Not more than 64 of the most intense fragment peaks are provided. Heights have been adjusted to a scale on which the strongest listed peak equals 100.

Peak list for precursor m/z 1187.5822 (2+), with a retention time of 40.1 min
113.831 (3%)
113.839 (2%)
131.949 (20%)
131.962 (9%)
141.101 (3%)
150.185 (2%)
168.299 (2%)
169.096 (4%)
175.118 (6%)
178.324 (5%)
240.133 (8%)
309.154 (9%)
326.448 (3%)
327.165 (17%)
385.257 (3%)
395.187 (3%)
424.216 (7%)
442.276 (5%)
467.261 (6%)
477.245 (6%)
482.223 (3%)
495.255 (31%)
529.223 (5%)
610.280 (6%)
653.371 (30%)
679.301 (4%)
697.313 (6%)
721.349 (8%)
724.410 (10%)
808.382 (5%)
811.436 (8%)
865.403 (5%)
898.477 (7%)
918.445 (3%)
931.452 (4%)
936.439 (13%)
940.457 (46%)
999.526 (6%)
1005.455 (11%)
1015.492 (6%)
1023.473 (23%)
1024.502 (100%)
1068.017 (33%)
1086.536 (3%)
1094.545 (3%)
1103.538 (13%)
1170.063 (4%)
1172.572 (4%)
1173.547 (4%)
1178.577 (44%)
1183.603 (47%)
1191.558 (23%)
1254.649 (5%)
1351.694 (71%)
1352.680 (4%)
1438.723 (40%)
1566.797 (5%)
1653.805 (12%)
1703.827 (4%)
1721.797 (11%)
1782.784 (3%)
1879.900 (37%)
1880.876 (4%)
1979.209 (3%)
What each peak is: y1 +R (175.118); y3 +PL (385.257); y4 +G (442.276); y6 +PN (653.371); y7 +A (724.410); y8 +S (811.436); y9 +S (898.477); y10 +T (999.526); y11 +S (1086.536); y12 +P (1183.603); y13 +A (1254.649); y14 +P (1351.694); y15 +S (1438.723); y16 +Q (1566.797); y17 +S (1653.805); y19 +PE (1879.900); y19^2 (940.457); y21^2 +PA (1024.502); y22^2 +S (1068.017); y23^2 +A (1103.538); b2 +PA (169.096); b3 +A (240.133); b4 +S (327.165); b5 +P (424.216); b6 +A (495.255); b8 +PE (721.349); b9 +S (808.382); b10 +Q (936.439); b11 +S (1023.473); b13 +PA (1191.558); b19 (1721.797); y19-H2O^2 (931.452); y21-H2O^2 (1015.492); y23-H2O^2 (1094.545); b4-H2O (309.154); b6-H2O (477.245); b11-H2O (1005.455); b13-H2O (1173.547); a2 (141.101); a6 (467.261); parent-H2O^2 (1178.577); PAPES internal (482.223); PESQS internal (529.223); PAPESQ internal (610.280)
Peptide: PAASPAPESQSPAPSTSSAPNGPLR
P(correct): 99%
Formula: C100H160N30O37 | Theoretical neutral mass: 2373.1561 Da | Explained intensity: 89% | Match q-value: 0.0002 | Source protein: Transcription elongation factor (FGENESH: predicted gene_2.605, A0A0K3CAK6) | Location: 134-158 | Organism: Rhodotorula toruloides | Measured neutral mass: 2373.150 Da | Residues the ladder does not order: P1-A2, P7-E8, P20-N21, P23-L24

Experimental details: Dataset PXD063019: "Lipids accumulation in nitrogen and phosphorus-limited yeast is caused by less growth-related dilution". The study's record names Yarrowia lipolytica and Rhodotorula toruloides. Sample conditions: strain: IFO0880; material: cells; method: label-free data-dependent acquisition, Orbitrap Fusion Lumos. Protein cleavage by trypsin. Acquired with HCD fragmentation.